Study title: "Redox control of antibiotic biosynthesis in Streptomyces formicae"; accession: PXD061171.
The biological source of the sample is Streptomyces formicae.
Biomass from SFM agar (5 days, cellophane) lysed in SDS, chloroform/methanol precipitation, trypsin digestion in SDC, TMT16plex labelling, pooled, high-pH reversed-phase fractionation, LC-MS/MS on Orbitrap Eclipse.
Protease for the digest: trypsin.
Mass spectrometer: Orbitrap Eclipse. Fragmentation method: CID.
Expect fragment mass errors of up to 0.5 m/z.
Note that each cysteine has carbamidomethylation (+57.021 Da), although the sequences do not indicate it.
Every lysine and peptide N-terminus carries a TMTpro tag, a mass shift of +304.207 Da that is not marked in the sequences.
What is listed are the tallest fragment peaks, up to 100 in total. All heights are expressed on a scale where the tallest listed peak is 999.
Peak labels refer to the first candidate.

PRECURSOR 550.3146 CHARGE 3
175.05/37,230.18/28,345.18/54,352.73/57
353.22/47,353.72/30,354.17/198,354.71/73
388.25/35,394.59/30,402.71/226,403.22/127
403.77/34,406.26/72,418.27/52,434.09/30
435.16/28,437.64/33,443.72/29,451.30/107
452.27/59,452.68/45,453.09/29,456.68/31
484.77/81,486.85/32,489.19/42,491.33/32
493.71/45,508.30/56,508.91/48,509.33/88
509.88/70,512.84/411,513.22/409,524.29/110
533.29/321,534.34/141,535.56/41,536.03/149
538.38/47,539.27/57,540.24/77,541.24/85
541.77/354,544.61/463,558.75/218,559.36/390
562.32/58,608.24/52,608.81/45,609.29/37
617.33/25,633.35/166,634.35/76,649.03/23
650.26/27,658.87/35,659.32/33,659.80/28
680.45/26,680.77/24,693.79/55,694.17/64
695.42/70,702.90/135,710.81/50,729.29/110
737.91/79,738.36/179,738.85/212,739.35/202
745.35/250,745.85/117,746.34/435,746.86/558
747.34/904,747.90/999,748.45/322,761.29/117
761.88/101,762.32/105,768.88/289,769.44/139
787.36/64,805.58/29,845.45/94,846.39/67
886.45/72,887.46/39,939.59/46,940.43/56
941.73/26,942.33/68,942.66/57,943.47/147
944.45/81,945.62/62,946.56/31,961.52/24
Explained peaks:
ion	m/z
y1 +R	175.05
y5	562.32
y6 +A	633.35
y7 +L	746.34
y8 +V	845.45
y10(2+) +RD	558.75
b1 +L	418.27
b2 +D	533.29
b4(2+) +RD	402.71
b11(2+)	738.36
y9-17	943.47
b2 iso1	534.34
y6 iso1	634.35
y9-17 iso1	944.45
Proposed sequence: LDRDVLAQTSAR (0.99)
Mods: only the fixed ones | Chemical formula: C63[13C]7H122N20[15N]2O23 | Monoisotopic mass: 1647.9229 Da | Error: -0.5 ppm | Matched intensity: 18% | Bond coverage: 7 of 11 | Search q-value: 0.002 | Organism: Streptomyces formicae | Neutral mass: 1647.922 Da | Order not shown by the fragments: R3-D4, Q8-A11